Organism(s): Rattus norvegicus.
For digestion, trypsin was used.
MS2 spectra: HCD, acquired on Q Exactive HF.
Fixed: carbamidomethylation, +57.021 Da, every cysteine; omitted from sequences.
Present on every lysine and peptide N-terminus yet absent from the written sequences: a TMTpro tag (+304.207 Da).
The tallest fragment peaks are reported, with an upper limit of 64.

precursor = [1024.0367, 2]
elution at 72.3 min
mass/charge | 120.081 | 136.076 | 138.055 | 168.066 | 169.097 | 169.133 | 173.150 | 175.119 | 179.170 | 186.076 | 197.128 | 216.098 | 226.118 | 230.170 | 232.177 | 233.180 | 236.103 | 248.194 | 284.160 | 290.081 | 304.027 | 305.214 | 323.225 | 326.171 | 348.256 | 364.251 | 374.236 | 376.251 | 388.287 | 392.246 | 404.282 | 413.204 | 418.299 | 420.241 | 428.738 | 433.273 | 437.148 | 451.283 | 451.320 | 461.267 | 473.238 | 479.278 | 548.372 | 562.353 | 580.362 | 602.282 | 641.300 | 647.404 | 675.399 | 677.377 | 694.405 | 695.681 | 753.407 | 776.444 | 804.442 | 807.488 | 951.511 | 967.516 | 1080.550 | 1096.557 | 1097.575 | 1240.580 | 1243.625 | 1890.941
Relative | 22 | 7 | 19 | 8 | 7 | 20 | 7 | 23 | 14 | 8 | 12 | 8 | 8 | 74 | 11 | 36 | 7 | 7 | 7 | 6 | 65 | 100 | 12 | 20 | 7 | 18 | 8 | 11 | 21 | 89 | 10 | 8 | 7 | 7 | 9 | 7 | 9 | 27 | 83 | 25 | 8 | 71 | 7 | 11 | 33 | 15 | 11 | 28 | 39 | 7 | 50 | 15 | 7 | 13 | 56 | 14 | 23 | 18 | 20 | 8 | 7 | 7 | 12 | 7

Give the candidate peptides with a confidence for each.
#1 SSPVEFECINEK, 99%

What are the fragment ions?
[(120.081, "F immonium"), (169.133, "int(PV-CO)"), (197.128, "int(PV)"), (284.160, "int(SPV)"), (290.081, "int(EC)"), (305.214, "tag ion"), (326.171, "int(PVE)"), (364.251, "a1"), (392.246, "b1"), (413.204, "int(SPVE)"), (437.148, "int(FEC)"), (451.283, "a2"), (451.320, "y1"), (461.267, "b2-H2O"), (473.238, "int(PVEF)"), (479.278, "b2"), (562.353, "y2-H2O"), (580.362, "y2"), (602.282, "int(PVEFE)"), (647.404, "a4"), (675.399, "b4"), (677.377, "y3-NH3"), (694.405, "y3"), (776.444, "a5"), (804.442, "b5"), (807.488, "y4"), (951.511, "b6"), (967.516, "y5"), (1080.550, "b7"), (1096.557, "y6"), (1240.580, "b8"), (1243.625, "y7")]

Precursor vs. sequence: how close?
0.0 ppm, based on a calculated m/z of 1024.0367.